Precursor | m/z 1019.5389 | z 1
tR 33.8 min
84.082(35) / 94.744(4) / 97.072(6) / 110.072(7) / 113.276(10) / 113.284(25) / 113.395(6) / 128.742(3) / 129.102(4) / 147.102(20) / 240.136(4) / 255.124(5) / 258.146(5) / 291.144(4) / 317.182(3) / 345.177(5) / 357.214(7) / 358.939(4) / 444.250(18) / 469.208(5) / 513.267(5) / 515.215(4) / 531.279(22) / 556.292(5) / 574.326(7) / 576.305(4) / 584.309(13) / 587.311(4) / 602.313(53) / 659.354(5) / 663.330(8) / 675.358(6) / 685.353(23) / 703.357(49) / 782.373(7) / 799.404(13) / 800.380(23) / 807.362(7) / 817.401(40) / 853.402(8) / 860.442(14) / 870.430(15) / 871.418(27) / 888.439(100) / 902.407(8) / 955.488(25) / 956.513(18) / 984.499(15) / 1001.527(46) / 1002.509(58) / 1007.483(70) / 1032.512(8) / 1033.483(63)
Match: KEVSSATNAL [99%]
Mods: none
Molecular formula: C42H74N12O17
Calculated monoisotopic mass: 1018.5295 Da
Mass error: +2.1 ppm
Matched intensity: 60%
Source protein: U1 small nuclear ribonucleoprotein A (SNRPA, P09012)
Residues: 60-69
Species: Homo sapiens
Observed mass: 1018.532 Da
Residues the ladder does not order: K1-E2
Fragment assignments: immonium K-NH3 84.082 | b2 258.146 | y3 317.182 | int(VSSA) 345.177 | b3 357.214 | b4 444.250 | b5-H2O 513.267 | b5 531.279 | y6 576.305 | b6-H2O 584.309 | b6 602.313 | y7 663.330 | b7-H2O 685.353 | b7 703.357 | b8-H2O 799.404 | b8-NH3 800.380 | b8 817.401 | b9-H2O 870.430 | b9-NH3 871.418 | b9 888.439 | prec-H2O 1001.527 | prec-NH3 1002.509

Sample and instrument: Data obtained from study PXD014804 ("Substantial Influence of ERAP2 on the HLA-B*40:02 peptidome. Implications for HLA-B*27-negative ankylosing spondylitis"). Sample origin: Homo sapiens. Sample conditions: strain: HMy2.C1R transfected with HLA-B*40:02; material: B lymphoblastoid cells; extract: HLA class I-bound peptides (W6/32 immunoaffinity, acid elution). Proteolytic digestion was not part of the sample preparation. How were the spectra acquired? On Q Exactive, using HCD.